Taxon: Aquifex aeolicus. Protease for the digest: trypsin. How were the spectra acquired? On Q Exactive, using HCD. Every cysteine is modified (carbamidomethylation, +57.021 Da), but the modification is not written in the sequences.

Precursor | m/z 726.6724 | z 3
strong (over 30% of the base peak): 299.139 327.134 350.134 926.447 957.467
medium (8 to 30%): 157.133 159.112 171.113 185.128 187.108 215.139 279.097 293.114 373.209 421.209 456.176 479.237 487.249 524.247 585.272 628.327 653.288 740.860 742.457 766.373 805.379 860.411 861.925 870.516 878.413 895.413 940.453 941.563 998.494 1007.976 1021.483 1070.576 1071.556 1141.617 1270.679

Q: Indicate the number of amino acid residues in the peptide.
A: A total of 18 residues.

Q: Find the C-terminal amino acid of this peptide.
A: Lysine, K.

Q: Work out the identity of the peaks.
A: y3²⁺ (187.108) | internal YE (293.114) | a2 (299.139) | b2 (327.134) | y3 (373.209) | b3 (456.176) | y8²⁺ (479.237) | y4 (487.249) | y13²⁺ (740.860) | y14²⁺ (805.379) | y7 (860.411) | y15²⁺ (861.925) | y16²⁺ (926.447) | y8-NH3 (940.453) | y8 (957.467) | y17²⁺ (1007.976)

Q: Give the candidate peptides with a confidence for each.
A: YYELEN[+0.9840]SAHLPPFENPEK - 90%

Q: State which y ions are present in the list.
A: y3, y4, y7, y8, y13, y14, y15, y16 and y17.